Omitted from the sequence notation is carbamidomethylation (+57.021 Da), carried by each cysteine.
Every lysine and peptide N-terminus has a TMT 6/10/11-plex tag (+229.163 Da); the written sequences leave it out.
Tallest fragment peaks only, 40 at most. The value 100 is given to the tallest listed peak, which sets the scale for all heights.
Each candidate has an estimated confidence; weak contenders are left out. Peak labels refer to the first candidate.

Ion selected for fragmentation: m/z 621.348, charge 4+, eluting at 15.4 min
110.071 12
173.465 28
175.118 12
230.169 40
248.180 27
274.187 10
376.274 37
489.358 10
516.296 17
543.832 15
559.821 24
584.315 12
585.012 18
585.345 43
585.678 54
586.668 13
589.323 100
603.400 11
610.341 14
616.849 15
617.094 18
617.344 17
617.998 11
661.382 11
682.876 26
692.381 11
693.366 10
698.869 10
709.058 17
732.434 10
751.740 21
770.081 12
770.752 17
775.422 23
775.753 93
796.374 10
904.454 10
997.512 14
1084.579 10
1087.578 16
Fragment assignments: 230.169 is tag ion, 376.274 is y1, 489.358 is y2, 543.832 is b5++, 559.821 is y7++, 584.315 is b10+++, 603.400 is y3, 616.849 is precursor-H2O++++, 617.094 is precursor-NH3++++, 617.344 is precursor-NH3++++ iso1, 682.876 is b7++, 698.869 is y9++, 997.512 is b12++
Candidate: ELQKEYDRTEENIK, confident
Explained intensity: 28%
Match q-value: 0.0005
Protein's organism: Chaetomium thermophilum
Neutral mass: 2481.363 Da
Order not shown by the fragments: E1-E5, Y6-D7, R8-E10

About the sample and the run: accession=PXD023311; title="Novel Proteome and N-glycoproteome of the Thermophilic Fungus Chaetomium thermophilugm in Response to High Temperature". The sample was sourced from Thermochaetoides thermophila. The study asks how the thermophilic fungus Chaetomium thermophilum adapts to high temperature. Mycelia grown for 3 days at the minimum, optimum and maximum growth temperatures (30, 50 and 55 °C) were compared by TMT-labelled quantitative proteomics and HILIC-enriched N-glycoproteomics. Mycelium ground in liquid nitrogen, phenol extraction, trypsin digestion, TMT-10plex labelling, high-pH reversed-phase fractionation; HILIC glycopeptide enrichment with PNGase F deglycosylation; nanoLC-MS/MS data-dependent acquisition on Orbitrap. The sample: strain: CGMCC 3.17990; material: mycelium; medium: CCM medium; time: 3 days growth; temperature: 30, 50 and 55 °C mixed in one TMT set; fraction: 9. Digestion protease: trypsin. Fragment spectra were generated by HCD and measured on Q Exactive Plus.